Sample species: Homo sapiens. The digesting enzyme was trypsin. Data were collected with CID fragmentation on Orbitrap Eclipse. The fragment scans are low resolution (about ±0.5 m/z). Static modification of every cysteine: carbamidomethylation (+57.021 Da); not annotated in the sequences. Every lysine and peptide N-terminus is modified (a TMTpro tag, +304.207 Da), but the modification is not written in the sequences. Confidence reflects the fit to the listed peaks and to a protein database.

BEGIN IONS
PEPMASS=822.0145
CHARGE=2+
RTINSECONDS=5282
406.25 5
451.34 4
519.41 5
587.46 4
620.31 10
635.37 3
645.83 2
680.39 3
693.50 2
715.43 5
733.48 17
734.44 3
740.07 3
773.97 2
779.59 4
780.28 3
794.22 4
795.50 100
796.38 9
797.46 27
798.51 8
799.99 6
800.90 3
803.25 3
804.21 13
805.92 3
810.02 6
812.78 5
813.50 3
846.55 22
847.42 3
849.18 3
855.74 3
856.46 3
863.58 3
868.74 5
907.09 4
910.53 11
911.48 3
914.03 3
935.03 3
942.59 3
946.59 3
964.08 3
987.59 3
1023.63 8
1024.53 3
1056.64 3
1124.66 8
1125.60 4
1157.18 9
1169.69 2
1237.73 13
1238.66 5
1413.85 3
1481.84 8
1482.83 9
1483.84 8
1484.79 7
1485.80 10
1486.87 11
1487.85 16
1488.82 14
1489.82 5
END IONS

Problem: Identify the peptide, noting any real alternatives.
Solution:
1. TLTLLPLLANNR (confidence 99%)

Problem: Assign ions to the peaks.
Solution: 587.46 y5, 797.46 y7, 910.53 y8, 1023.63 y9, 1124.66 y10, 1237.73 y11, 406.25 b1, 519.41 b2, 620.31 b3, 733.48 b4, 846.55 b5, 1056.64 b7, 1169.69 b8, 715.43 b4-H2O, 734.44 b4 iso1, 798.51 y7 iso1, 847.42 b5 iso1, 911.48 y8 iso1, 1024.53 y9 iso1, 1125.60 y10 iso1, 1238.66 y11 iso1

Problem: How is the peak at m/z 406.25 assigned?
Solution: m/z 406.25 represents b1, namely the first residue (T), charge 1+.

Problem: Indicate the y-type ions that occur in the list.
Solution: y5, y7, y8, y9, y10 and y11.

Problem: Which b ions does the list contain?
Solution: b1, b2, b3, b4, b5, b7 and b8.

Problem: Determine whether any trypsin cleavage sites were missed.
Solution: No missed cleavages.